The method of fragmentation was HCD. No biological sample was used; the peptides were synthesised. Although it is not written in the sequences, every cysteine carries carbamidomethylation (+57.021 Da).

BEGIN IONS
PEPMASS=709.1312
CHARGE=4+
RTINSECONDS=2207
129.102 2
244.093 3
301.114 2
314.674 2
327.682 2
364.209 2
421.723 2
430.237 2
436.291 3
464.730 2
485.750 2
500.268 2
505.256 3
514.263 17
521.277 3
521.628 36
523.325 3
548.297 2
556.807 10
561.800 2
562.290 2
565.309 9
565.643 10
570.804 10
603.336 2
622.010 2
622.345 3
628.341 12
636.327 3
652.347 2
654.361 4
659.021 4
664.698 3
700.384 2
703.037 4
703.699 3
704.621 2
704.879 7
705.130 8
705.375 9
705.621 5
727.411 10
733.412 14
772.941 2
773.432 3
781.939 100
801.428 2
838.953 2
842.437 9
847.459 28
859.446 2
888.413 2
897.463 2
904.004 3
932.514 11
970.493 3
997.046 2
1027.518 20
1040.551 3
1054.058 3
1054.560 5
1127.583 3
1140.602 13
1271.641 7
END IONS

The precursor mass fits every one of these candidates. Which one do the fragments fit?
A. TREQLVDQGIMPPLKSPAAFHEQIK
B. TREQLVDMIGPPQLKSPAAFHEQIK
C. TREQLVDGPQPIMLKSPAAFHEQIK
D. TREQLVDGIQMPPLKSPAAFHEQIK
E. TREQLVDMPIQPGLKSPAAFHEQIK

A

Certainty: 0.99
Labelled peaks: 129.10 [y1-H2O], 244.09 [int. DQ], 301.11 [int. DQG], 314.67 [b5 2+], 327.68 [y5 2+], 364.21 [b6 2+], 421.72 [b7 2+], 436.29 [int. PPLK], 485.75 [b8 2+], 500.27 [y4-NH3], 505.26 [b9-H2O 2+], 514.26 [b9 2+], 521.63 [y14 3+], 523.33 [int. PPLKS], 561.80 [b10-H2O 2+], 562.29 [b10-NH3 2+], 565.31 [y15 3+], 565.64 [y15 3+ isotope], 570.80 [b10 2+], 622.01 [y17 3+], 622.35 [y17 3+ isotope], 628.34 [b5], 636.33 [b11 2+], 654.36 [y5], 664.70 [y18 3+], 703.04 [y19 3+], 704.88 [prec-NH3 4+], 705.13 [prec-NH3 4+ isotope], 705.38 [prec-NH3 4+ 2nd isotope], 705.62 [prec-NH3 4+ 3rd isotope], 727.41 [b6], 733.41 [y13 2+], 772.94 [y14-H2O 2+], 773.43 [y14-NH3 2+], 781.94 [y14 2+], 801.43 [y6], 838.95 [y15-NH3 2+], 842.44 [b7], 847.46 [y15 2+], 904.00 [y16 2+], 932.51 [y17 2+], 970.49 [b8], 1027.52 [b9], 1040.55 [y9], 1054.06 [y19 2+], 1054.56 [y19 2+ isotope], 1127.58 [y10], 1140.60 [b10], 1271.64 [b11]